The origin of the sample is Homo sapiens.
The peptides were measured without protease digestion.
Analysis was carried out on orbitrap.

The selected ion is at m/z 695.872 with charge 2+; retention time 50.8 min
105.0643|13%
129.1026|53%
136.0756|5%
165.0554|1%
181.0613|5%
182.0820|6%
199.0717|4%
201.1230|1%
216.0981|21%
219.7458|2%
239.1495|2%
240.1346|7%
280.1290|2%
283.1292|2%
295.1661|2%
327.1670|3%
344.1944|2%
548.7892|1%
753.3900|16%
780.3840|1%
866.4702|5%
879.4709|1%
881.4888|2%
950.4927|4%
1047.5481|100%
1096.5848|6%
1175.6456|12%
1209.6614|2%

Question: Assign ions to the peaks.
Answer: imm. Y (136.0756), y(1) (182.0820), b(2)-NH3 (199.0717), b(2) (216.0981), y(2) (295.1661), b(3)-NH3 (327.1670), b(3) (344.1944), b(10)++ (548.7892), y(6) (780.3840), y(8) (950.4927), y(9) (1047.5481), b(10) (1096.5848), y(10) (1175.6456), b(11) (1209.6614)

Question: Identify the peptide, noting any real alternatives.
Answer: SQKPAVRDVDLY, probability 0.99

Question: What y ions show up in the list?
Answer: y1, y2, y6, y8, y9 and y10.

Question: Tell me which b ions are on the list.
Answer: b2, b3, b10 and b11.

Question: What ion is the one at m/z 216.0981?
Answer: mz=216.0981; ion=b(2); description=the first 2 residues (SQ), charge 1+